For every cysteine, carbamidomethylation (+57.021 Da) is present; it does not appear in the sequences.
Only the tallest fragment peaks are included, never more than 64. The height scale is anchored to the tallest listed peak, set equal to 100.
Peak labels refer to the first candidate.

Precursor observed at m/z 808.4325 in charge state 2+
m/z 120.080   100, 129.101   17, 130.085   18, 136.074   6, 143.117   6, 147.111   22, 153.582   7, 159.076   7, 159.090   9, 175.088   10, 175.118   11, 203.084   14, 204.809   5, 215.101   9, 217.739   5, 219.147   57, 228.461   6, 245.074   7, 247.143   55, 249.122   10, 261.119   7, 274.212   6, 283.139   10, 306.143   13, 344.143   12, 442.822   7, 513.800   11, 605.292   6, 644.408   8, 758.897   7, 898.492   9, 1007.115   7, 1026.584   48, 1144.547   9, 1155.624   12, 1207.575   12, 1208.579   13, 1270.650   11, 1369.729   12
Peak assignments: 147.111: y1, 644.408: y5, 1026.584: y9, 513.800: y9^2, 1155.624: y10, 1270.650: y11, 1369.729: y12, 758.897: y13^2, 247.143: b2, 129.101: y1-H2O, 130.085: y1-NH3, 219.147: a2, 215.101: int(VD), 245.074: int(DE), 344.143: int(VDE), 120.080: immonium F
Top candidate: VFVDEPGLDRDLLK
Certainty: firm, 99%
Modifications: none
Theoretical neutral mass: 1614.8617 Da
Precursor error: -7.0 ppm
Bond coverage: 7 of 13
Protein's organism: Nitrospira moscoviensis
Neutral mass: 1614.850 Da
Order not fixed by the main ion series: P6-D9, R10-L13

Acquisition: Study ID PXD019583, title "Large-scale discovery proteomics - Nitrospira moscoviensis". The material is from Nitrospira moscoviensis. Sample details: run type: fraction series; strain: M-1; genome: NZ_CP011801.1; material: cells; medium: NOB mineral salts medium with nitrite; setting: membrane bioreactor, steady state; extract: soluble protein fraction, high pH reversed-phase fractionated; fraction: high pH fraction 4. enzyme=trypsin. The instrument used was Q Exactive.